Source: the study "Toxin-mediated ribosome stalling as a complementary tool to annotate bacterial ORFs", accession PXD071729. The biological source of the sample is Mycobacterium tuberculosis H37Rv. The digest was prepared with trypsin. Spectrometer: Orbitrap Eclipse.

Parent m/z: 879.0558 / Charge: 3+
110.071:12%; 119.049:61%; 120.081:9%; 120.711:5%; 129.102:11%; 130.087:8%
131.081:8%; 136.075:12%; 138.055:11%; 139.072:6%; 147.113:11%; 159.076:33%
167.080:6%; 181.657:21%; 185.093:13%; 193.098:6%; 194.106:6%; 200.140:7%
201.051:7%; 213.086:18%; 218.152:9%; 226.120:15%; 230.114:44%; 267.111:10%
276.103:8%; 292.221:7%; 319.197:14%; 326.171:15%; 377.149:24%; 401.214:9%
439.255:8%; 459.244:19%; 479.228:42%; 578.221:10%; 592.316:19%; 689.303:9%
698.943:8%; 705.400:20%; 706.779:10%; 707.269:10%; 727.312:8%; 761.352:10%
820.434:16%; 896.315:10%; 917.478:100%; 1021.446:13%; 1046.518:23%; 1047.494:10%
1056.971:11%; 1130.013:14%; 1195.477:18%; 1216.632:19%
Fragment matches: 147.113 -> y1, 218.152 -> y2, 319.197 -> y3, 479.228 -> y4, 592.316 -> y5, 705.400 -> y6, 820.434 -> y7, 917.478 -> y8, 459.244 -> y8^2+, 1046.518 -> y9, 1216.632 -> y11, 1130.013 -> y20^2+, 159.076 -> b2, 230.114 -> b3, 377.149 -> b4, 129.102 -> y1-18, 130.087 -> y1-17, 200.140 -> y2-18, 131.081 -> a2, 185.093 -> int PD-28, 213.086 -> int PD, 267.111 -> int EH, 276.103 -> int GAM[+15.9949], 326.171 -> int PDL, 439.255 -> int PDLI, 110.071 -> H immonium, 120.081 -> F immonium
Likeliest peptide: TGAM[+15.9949]FAC[+57.0215]EHEGPDGLEPDLIC[+57.0215]TAK
ID confidence: 99%
Modified residues: oxidation on M4, carbamidomethylation on C7 and carbamidomethylation on C21
Elemental formula: C110H171N29O40S3
Calculated monoisotopic mass: 2634.1400 Da
Share of listed intensity explained: 64%
Bonds covered: 13 of 23
Residues whose order the peaks leave open: T1-G2, F5-D13, G14-L15